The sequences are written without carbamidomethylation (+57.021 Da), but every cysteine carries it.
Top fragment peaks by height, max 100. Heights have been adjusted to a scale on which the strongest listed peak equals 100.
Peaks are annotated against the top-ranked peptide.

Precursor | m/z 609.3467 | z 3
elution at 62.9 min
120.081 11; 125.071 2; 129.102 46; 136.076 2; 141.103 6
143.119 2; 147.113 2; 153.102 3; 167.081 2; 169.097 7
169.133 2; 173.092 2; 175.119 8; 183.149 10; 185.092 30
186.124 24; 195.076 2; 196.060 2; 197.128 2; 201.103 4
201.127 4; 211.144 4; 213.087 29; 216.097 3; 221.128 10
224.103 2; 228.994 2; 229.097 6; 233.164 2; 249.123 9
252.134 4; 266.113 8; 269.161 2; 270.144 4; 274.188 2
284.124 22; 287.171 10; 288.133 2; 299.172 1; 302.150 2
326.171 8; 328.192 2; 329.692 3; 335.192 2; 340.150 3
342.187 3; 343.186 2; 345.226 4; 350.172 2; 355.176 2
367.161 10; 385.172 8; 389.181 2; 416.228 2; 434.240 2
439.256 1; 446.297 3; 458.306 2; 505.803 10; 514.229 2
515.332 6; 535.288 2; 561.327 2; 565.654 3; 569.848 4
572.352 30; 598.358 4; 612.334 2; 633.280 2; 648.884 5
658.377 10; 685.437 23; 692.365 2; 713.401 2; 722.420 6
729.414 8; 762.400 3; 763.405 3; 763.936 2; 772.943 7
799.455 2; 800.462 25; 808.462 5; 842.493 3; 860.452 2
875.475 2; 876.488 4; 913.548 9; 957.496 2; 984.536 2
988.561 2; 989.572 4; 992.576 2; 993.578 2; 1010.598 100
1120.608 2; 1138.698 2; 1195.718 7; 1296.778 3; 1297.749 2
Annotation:
y1 +K 147.11
y4 +LSV 446.30
y5 +D 561.33
y6 +P 658.38
y6^2 329.69
y7 +A 729.41
y8 +I 842.49
b9 984.54
y1-H2O 129.10
Rank 1: EKVLDLASQIAPDLSVK
ID confidence: 90%
PTMs: none; Chemical formula: C81H140N20O27; Theoretical neutral mass: 1825.0197 Da; Intensity explained: 12%; Bond coverage: 6 of 16; Residues whose order the peaks leave open: E1-Q9, L14-V16

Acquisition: The sample: organism: Metallosphaera javensis; material: whole cells; treatment: none (host monoculture). The proteins were cleaved with trypsin. Instrument and fragmentation method: Orbitrap Exploris 480, HCD.